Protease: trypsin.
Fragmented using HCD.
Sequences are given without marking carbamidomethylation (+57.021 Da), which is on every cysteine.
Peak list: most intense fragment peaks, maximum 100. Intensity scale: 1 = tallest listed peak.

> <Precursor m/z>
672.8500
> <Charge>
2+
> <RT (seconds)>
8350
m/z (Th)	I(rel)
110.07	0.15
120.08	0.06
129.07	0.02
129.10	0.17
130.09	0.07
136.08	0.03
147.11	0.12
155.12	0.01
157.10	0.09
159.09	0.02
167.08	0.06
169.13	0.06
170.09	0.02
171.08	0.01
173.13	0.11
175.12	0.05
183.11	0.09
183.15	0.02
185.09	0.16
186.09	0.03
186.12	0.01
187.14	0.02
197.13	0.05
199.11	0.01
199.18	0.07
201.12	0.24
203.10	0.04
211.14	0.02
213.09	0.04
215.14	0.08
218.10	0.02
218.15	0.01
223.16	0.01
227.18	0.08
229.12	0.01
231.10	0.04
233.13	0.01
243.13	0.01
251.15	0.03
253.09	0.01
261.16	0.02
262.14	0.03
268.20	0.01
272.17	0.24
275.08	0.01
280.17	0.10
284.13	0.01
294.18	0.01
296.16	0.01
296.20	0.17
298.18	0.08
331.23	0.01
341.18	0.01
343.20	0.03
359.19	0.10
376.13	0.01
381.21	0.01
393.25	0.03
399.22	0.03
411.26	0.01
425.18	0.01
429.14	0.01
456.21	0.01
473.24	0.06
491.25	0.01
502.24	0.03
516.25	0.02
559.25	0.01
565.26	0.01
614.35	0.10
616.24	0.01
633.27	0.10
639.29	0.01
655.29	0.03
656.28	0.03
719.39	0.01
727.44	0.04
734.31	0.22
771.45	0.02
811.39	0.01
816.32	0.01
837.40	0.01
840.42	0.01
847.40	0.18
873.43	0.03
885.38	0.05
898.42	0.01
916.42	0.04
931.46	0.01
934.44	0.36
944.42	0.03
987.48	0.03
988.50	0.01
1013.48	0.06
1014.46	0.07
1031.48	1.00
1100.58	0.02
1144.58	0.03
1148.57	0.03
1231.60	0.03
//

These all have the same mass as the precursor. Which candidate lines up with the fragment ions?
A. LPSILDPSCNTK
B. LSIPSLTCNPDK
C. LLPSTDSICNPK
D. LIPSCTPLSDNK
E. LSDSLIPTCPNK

LSIPSLTCNPDK (B). A count of matched b and y ions gives 6 for A, 14 for B, 6 for C, 6 for D and 6 for E.

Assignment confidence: fairly confident, 90%
Assigned peaks:
129.10	y_1-H2O
130.09	y_1-NH3
147.11	y_1
157.10	internal-PS-CO
167.08	internal-PS-H2O
173.13	a_2
183.11	b_2-H2O
183.15	internal-IP-CO
185.09	internal-PS
187.14	internal-LT-CO
197.13	internal-LT-H2O
201.12	b_2
211.14	internal-IP
213.09	internal-PD
215.14	internal-LT
262.14	y_2
275.08	internal-CN
280.17	internal-SIP-H2O
296.20	b_3-H2O
298.18	internal-SIP
341.18	y_3-H2O
359.19	y_3
376.13	internal-TCN
393.25	b_4-H2O
399.22	internal-PSLT
411.26	b_4
456.21	y_4-NH3
473.24	y_4
516.25	y_9²⁺
616.24	y_5-NH3
633.27	y_5
734.31	y_6
847.40	y_7
916.42	y_8-H2O
934.44	y_8
1013.48	y_9-H2O
1014.46	y_9-NH3
1031.48	y_9
1144.58	y_10
1231.60	y_11